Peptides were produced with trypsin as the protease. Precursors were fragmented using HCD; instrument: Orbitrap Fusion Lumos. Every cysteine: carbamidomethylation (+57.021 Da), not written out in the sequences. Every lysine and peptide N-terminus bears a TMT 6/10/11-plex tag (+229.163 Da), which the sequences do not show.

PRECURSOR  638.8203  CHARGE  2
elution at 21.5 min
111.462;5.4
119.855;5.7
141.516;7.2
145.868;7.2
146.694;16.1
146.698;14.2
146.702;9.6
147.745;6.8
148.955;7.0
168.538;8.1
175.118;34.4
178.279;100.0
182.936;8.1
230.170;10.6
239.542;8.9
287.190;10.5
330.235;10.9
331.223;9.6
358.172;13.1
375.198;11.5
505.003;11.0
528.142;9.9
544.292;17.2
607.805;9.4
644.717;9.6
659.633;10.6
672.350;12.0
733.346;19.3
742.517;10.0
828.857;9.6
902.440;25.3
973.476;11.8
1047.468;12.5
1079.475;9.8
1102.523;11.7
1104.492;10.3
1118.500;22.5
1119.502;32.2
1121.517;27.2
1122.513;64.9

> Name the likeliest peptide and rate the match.
GAGEAGTEAER [99%]

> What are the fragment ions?
175.118,y1
902.440,b8
733.346,y7
544.292,b4
358.172,y3-NH3
672.350,b6
973.476,b9
1102.523,b10
375.198,y3
330.235,a2
230.170,tag ion
287.190,b1

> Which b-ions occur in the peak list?
b1, b4, b6, b8, b9 and b10.

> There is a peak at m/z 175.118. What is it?
m/z 175.118 represents y1, namely the last residue (R), charge 1+.

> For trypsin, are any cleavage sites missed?
None.